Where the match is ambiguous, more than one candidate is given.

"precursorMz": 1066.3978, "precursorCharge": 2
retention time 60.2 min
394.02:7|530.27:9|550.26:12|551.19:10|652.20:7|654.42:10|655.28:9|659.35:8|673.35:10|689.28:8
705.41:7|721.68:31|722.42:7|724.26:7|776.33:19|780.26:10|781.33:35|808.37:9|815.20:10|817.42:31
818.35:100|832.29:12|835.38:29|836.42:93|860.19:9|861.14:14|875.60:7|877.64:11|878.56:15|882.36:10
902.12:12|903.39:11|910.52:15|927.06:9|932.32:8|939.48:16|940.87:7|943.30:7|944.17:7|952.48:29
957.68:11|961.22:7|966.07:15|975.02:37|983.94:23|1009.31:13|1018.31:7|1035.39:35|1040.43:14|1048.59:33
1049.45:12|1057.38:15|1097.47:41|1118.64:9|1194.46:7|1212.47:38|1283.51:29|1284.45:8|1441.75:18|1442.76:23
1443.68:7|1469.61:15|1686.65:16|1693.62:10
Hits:
1. NNGC[Carbamidomethyl]GC[Carbamidomethyl]WAN[Deamidated]GTYHEAGSEF (0.99)
Calculated monoisotopic mass: 2130.7796 Da
Backbone bonds with an ion: 12 of 18
From protein: IgGFc-binding protein (FCGBP, Q9Y6R7)
Stretches of unproven order: G3-C4, G5-C6, H13-A15, G16-E18
Fragment annotation: y7 776.33, b7-NH3 832.29, b8-NH3 903.39, y8 939.48, y17-H2O²⁺ 943.30, y17²⁺ 952.48, b18-H2O²⁺ 975.02, b18²⁺ 983.94, y18²⁺ 1009.31, b9-NH3 1018.31, b9 1035.39, y9 1040.43, p-H2O²⁺ 1057.38, y10 1097.47, y11-H2O 1194.46, y11 1212.47, y12 1283.51, y12 13C 1284.45, y13 1469.61, y15 1686.65, b15 1693.62

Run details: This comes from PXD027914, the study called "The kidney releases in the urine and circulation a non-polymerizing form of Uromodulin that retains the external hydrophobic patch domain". This sample is of Homo sapiens origin. Sample conditions: method: Orbitrap Fusion Lumos, chymotrypsin digest, CID. The proteins had been digested by chymotrypsin. Method used for fragmentation: CID. Fragment tolerance: 0.5 m/z.